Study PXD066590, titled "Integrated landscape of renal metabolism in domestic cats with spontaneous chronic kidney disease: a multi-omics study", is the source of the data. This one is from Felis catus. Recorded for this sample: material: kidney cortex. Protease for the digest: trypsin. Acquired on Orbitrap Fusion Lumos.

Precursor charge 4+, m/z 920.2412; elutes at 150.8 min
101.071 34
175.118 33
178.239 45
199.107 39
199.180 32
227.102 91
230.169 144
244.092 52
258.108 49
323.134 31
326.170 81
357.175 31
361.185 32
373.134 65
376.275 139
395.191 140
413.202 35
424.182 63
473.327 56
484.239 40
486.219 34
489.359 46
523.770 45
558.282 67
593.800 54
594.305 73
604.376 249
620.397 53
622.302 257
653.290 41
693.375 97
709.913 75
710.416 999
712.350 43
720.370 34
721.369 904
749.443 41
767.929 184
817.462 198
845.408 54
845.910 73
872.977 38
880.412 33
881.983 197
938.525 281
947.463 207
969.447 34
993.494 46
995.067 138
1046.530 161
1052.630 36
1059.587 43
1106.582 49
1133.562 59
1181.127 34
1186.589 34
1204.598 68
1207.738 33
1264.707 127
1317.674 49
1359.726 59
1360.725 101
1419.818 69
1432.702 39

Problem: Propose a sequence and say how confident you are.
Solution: [TMT6plex]-DNYVPEVSALDQEIIEVDPDTK[TMT6plex]EMLK[TMT6plex]
Estimated confidence: very high

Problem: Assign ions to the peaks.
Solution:
710.42,y8++
721.37,b4+
938.53,y12++
622.30,b3+
604.38,y6++
947.46,b6+
817.46,y10++
881.98,y11++
767.93,y9++
1046.53,b7+
230.17,whole tag
376.28,y1+
995.07,y13++
693.38,a4+
227.10,internal PE
326.17,internal VPE
594.31,a3+
1419.82,y8+
1204.60,b9+
373.13,internal DQE
1133.56,b8+
620.40,y3+
244.09,internal DQ
258.11,internal QE
1317.67,b10+
489.36,y2+
1059.59,y14++
749.44,y4+
484.24,internal PEVSA
1432.70,b11+
199.11,internal PE-CO
872.98,y11-H2O++
413.20,internal PEVS
101.07,immonium Q
1181.13,y16++
1186.59,b9-H2O+
486.22,internal LDQE
1207.74,y6+
357.18,internal LDQ

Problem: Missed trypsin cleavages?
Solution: n = 1; after K22.

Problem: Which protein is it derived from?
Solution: Small ribosomal subunit protein eS17 (RPS17, P63275), residues 82 to 107.

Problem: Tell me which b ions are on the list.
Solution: b3, b4, b6, b7, b8, b9, b10 and b11.

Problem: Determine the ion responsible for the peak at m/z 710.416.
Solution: The ion observed at m/z 710.416 is y8++. It represents the last 8 residues (PDTKEMLK), charge 2+.